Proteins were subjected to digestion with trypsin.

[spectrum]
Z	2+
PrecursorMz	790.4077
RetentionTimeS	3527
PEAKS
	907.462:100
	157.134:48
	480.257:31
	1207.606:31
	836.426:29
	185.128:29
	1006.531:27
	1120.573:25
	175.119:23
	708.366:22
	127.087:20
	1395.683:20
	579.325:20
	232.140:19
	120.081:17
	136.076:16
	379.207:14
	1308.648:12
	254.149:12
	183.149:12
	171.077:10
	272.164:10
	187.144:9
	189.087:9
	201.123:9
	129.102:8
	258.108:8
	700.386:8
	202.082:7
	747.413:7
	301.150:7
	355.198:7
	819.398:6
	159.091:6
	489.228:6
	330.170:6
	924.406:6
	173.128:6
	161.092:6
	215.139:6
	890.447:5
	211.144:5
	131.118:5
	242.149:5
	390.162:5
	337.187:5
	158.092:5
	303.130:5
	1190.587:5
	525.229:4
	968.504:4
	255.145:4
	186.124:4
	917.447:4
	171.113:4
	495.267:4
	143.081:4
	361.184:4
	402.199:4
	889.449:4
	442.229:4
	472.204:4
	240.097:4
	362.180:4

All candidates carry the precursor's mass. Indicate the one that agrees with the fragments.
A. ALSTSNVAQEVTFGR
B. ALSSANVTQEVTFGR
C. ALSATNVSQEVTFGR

Candidate A, ALSTSNVAQEVTFGR.

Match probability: 99%
What each peak is: 175.119 is y1 | 232.140 is y2 | 379.207 is y3 | 480.257 is y4 | 579.325 is y5 | 708.366 is y6 | 836.426 is y7 | 907.462 is y8 | 1006.531 is y9 | 1120.573 is y10 | 1207.606 is y11 | 1308.648 is y12 | 1395.683 is y13 | 185.128 is b2 | 158.092 is y1-NH3 | 362.180 is y3-NH3 | 819.398 is y7-NH3 | 889.449 is y8-H2O | 1190.587 is y11-NH3 | 254.149 is b3-H2O | 355.198 is b4-H2O | 442.229 is b5-H2O | 157.134 is a2 | 161.092 is int(ST-CO) | 171.077 is int(ST-H2O) | 171.113 is int(VA) | 173.128 is int(LS-CO) | 189.087 is int(ST) | 201.123 is int(LS) | 202.082 is int(SN) | 240.097 is int(QE-H2O) | 258.108 is int(QE) | 301.150 is int(SNV) | 303.130 is int(TSN) | 390.162 is int(STSN) | 402.199 is int(TSNV) | 120.081 is imm. F